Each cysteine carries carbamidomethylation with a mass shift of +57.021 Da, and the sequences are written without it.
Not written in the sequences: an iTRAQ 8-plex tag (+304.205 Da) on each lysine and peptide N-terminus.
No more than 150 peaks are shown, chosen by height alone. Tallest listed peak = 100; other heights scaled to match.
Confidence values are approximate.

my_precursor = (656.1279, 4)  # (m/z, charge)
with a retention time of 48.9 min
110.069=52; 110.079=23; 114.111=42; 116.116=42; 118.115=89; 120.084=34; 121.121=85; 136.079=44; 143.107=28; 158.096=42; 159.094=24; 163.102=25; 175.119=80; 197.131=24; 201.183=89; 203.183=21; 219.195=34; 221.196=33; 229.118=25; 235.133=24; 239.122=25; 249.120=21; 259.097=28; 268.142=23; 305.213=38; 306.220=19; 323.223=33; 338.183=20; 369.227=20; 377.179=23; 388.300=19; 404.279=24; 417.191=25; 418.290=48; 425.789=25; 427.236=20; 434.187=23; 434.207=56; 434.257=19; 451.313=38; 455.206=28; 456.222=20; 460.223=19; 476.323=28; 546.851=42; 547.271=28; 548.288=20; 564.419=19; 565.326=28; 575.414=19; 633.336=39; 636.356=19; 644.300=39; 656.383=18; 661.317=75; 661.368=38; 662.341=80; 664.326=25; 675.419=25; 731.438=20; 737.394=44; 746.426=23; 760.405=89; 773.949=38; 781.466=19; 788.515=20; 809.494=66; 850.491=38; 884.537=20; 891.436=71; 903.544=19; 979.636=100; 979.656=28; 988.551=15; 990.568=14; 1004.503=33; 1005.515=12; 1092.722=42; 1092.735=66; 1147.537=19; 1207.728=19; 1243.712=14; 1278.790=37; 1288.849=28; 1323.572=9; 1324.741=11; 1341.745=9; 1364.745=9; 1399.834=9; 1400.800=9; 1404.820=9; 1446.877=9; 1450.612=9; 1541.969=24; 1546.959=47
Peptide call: LKELPVEEALMVNLGSDR - almost certain
Elemental formula: C101[13C]14H197N29[15N]2O35S
Precursor error: +4.0 ppm
Cleavages seen: 12 of 17
Protein: UDENN domain-containing protein (DENND2B, A0ABI7XDP6)
Measured neutral mass: 2620.482 Da
Explained peaks: 979.636 [b3]; 118.115 [tag reporter]; 760.405 [y7]; 121.121 [tag reporter]; 175.119 [y1]; 661.317 [y6]; 891.436 [y8]; 809.494 [b9^2]; 434.207 [y4]; 418.290 [b1]; 1546.959 [b8]; 1092.722 [b4]; 114.111 [tag reporter]; 116.116 [tag reporter]; 158.096 [y1-NH3]; 644.300 [y6-NH3]; 305.213 [cleaved tag]; 1004.503 [y9]; 1288.849 [b6]; 377.179 [y3]

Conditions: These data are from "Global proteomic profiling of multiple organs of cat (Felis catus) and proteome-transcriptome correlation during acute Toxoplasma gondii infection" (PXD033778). The biological material was derived from Felis catus. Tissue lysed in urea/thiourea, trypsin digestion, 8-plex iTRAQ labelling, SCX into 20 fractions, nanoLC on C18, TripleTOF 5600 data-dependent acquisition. Sample conditions: time: 7 days post-infection. Protein digestion was performed with trypsin. Analysis was carried out on TripleTOF 5600.